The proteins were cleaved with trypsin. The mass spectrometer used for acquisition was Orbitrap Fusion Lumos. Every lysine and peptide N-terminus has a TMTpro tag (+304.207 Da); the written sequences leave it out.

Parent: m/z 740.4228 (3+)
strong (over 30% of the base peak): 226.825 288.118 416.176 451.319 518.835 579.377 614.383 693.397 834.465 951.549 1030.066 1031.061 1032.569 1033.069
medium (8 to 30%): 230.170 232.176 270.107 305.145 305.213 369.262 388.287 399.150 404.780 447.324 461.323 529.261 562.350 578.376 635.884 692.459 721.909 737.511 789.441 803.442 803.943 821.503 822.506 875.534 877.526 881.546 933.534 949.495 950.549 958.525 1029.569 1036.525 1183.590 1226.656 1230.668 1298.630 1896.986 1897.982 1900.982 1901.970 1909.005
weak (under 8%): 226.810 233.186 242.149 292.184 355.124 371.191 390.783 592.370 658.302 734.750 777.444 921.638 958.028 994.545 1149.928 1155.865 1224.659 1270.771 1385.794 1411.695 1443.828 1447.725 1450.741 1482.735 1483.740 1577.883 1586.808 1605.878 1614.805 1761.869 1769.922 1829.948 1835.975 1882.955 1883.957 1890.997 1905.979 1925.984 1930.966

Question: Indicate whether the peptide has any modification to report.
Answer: No, nothing to report.

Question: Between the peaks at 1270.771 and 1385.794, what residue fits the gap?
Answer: Difference 115.023, in line with aspartate (D) (residue mass 115.027).

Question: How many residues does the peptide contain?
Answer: 11 residues long.

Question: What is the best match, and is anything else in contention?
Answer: KAIDFSDGYYK
Confidence in the match: confident

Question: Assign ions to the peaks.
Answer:
- tag ion, 305.213
- b1++, 369.262
- b2++, 404.780
- y1, 451.319
- b3++, 461.323
- b4++, 518.835
- b5++, 592.370
- y2, 614.383
- b6++, 635.884
- b7++, 693.397
- b8++, 721.909
- p-NH3+++, 734.750
- b1, 737.511
- y3, 777.444
- b9++, 803.442
- b9++ M+1, 803.943
- y4, 834.465
- b3, 921.638
- y5, 949.495
- y6, 1036.525
- y7, 1183.590
- b6, 1270.771
- y8, 1298.630
- b7, 1385.794
- y9, 1411.695
- y10, 1482.735
- y10 M+1, 1483.740
- a9, 1577.883
- b9, 1605.878

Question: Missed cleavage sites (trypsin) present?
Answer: Total missed: 1 (after K1).

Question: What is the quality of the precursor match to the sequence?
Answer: The calculated m/z equals 740.4225; accordingly, the error equals +0.5 ppm.